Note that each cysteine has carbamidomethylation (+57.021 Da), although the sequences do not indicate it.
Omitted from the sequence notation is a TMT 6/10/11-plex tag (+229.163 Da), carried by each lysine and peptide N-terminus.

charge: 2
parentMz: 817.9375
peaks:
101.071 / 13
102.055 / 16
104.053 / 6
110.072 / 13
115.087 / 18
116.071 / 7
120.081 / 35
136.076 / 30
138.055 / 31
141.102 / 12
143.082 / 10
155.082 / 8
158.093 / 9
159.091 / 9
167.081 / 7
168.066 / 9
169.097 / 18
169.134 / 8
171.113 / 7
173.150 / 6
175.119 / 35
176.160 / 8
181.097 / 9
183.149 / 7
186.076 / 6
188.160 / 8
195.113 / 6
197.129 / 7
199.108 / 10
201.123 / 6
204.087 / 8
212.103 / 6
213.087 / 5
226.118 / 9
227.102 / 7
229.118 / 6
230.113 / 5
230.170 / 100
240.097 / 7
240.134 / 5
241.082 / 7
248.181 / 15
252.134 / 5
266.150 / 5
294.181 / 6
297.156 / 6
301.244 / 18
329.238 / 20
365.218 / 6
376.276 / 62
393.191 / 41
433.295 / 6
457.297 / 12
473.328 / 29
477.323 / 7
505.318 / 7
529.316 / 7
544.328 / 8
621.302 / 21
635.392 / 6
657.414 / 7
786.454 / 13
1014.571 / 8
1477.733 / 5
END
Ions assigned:
- Imm-Q, 101.071
- Imm-E, 102.055
- Imm-M, 104.053
- y1-NH3, 158.093
- y1, 175.119
- tag ion, 230.170
- a1, 301.244
- b1, 329.238
- y3, 393.191
- b2, 457.297
- b3, 544.328
- y5, 621.302
- b4, 657.414
- b5, 786.454
- b7, 1014.571
Best candidate: VQSLEIDLDSMR (confidence 0.99)
Formula: C66[13C]4H120N17[15N]O24S
Monoisotopic mass: 1633.8548 Da
Bond coverage: 8 of 11
Protein match: Keratin, type I cytoskeletal 18 (KRT18, P05783)
Position in protein: 303-314
Taxon: Homo sapiens

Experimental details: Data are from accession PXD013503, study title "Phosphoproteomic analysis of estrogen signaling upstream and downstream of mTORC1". Species: Homo sapiens. Conditions of this sample: strain: MCF-7; material: cells; mixed conditions: estrogen; estrogen plus rapamycin. For these measurements the instrument was Q Exactive.